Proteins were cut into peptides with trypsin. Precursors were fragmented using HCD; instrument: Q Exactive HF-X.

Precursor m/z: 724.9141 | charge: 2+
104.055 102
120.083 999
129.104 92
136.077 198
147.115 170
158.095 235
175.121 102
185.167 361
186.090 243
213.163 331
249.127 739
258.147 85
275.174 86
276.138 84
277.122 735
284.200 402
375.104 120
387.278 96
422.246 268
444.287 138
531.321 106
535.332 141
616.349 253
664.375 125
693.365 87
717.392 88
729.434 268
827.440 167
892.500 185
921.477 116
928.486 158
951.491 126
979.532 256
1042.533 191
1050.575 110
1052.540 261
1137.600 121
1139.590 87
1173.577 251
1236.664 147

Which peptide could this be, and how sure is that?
{"VIAITSFADSPLSK": "99%"}

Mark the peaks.
imm(F) (120.08), y1-H2O (129.10), y1 (147.12), a2 (185.17), b2 (213.16), b3 (284.20), y4 (444.29), y5 (531.32), y7 (717.39), y9 (951.49), y10 (1052.54), y12 (1236.66)
Another precursor seems to contribute: FEMNTYEIFQK (2+, m/z 725.35): y2 (275.17), b2 (277.12), y3 (422.25), y4 (535.33), y5 (664.38), y6 (827.44), y7 (928.49), y8 (1042.53), y9 (1173.58)